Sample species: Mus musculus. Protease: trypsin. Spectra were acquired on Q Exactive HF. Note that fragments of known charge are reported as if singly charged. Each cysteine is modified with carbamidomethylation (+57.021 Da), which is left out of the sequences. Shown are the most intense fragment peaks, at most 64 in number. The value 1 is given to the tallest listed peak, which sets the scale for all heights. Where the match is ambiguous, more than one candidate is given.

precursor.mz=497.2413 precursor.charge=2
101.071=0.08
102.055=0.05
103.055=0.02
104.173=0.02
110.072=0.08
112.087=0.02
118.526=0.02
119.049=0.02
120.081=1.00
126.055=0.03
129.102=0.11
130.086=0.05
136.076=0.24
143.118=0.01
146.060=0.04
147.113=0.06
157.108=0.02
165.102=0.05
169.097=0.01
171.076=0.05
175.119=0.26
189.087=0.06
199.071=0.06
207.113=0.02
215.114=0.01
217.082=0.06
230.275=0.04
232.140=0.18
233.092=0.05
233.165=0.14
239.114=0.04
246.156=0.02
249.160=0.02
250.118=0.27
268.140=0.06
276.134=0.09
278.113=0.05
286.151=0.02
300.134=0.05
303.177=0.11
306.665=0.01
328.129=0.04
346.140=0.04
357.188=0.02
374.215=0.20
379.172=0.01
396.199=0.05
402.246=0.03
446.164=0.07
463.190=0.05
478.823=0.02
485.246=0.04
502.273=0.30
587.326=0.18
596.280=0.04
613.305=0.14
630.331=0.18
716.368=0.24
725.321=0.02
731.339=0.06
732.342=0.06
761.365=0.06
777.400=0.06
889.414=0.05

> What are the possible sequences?
ESFQQAQR
Est. probability: 99%

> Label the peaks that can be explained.
immonium Q	101.071
a1	102.055
immonium R-NH3	112.087
immonium F	120.081
y1-H2O	157.108
y1	175.119
a2	189.087
b2-H2O	199.071
b2	217.082
internal-FQ	276.134
y2-NH3	286.151
y2	303.177
b3-H2O	346.140
y3-NH3	357.188
y3	374.215
y4-NH3	485.246
y4	502.273
y5-NH3	613.305
y5	630.331
y6	777.400

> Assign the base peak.
The identity of the m/z 120.081 peak is immonium F: the immonium ion of phenylalanine.

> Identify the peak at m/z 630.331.
mz=630.331; ion=y5; description=the last 5 residues (QQAQR), charge 1+